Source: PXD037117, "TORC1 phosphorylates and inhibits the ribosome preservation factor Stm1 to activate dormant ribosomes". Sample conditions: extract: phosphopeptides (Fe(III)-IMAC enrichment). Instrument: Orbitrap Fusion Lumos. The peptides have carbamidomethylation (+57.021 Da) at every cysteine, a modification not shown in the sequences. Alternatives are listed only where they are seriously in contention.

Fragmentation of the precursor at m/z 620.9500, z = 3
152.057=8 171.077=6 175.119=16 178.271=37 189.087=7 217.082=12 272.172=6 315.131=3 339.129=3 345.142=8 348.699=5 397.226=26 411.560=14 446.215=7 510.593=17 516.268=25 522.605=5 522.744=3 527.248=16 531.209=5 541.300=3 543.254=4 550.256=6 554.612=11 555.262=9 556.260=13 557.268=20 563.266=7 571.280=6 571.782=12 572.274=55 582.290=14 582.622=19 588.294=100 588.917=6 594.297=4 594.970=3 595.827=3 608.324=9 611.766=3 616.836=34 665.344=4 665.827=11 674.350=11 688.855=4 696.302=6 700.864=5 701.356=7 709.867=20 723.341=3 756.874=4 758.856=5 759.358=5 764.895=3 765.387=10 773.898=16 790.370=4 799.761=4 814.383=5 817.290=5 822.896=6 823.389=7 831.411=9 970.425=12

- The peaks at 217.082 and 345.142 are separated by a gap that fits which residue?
  The spacing of 128.060 matches glutamine (Q), whose residue mass is 128.059.

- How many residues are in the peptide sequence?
  It has 16 residues.

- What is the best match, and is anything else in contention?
  TDQADGPREPPQS[+79.9663]ARR
Reliability: 99%

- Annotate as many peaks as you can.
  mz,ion
175.12,y1+
189.09,a2+
217.08,b2+
315.13,internal-DQA
345.14,b3+
348.70,y6-H3PO4++
397.23,y7-H3PO4++
446.22,y7++
531.21,b5+
588.29,prec-H3PO4+++
616.84,y11-H3PO4++
665.83,y11++
674.35,y12-H3PO4++
709.87,y13-H3PO4++
723.34,y12++
758.86,y13++
759.36,y13++ isotope
773.90,y14-H3PO4++
822.90,y14++
823.39,y14++ isotope
831.41,y15-H3PO4++
970.43,b9+